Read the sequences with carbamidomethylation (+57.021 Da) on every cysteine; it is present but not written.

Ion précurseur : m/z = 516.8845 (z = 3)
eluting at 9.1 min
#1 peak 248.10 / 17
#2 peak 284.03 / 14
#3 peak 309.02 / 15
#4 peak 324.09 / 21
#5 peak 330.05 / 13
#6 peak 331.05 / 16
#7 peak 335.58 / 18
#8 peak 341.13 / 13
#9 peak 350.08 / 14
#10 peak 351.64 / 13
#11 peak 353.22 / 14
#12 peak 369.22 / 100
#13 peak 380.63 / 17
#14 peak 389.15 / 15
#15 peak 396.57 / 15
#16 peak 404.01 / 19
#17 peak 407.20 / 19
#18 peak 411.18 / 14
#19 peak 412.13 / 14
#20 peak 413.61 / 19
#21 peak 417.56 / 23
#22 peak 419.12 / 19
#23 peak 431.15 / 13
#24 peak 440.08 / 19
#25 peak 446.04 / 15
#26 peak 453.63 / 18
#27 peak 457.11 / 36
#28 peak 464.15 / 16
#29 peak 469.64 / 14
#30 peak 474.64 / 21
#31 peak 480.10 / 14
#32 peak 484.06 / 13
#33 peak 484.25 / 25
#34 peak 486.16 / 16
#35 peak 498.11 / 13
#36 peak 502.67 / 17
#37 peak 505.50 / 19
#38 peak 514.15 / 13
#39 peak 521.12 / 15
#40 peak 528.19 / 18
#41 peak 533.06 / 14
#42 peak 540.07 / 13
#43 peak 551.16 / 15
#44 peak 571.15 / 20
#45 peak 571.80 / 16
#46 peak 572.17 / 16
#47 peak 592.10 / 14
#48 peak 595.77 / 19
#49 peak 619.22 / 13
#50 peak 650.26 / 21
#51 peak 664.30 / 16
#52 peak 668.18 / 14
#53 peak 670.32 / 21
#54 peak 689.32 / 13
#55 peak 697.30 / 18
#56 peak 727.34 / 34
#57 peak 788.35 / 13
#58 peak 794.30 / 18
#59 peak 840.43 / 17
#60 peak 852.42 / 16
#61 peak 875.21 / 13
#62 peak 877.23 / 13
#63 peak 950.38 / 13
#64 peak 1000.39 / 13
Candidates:
- NCHCHIGWDPPR (confident, 99%)
Modified residues: only the fixed ones; Formula: C65H93N23O18S2; Calculated monoisotopic mass: 1547.6510 Da; Error: -12.5 ppm; Cleavages seen: 6 of 11; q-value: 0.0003; Observed mass: 1547.632 Da; Order not fixed by the main ion series: N1-H3, W8-D9, P10-R12
Identified fragments: 369.22 -> y3; 412.13 -> b3; 431.15 -> b7-H2O(2+); 572.17 -> b4; 670.32 -> y5; 727.34 -> y6; 840.43 -> y7

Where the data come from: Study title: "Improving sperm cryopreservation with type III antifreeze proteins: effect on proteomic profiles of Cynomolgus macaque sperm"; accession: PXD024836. Digested with trypsin. MS used: timsTOF Pro.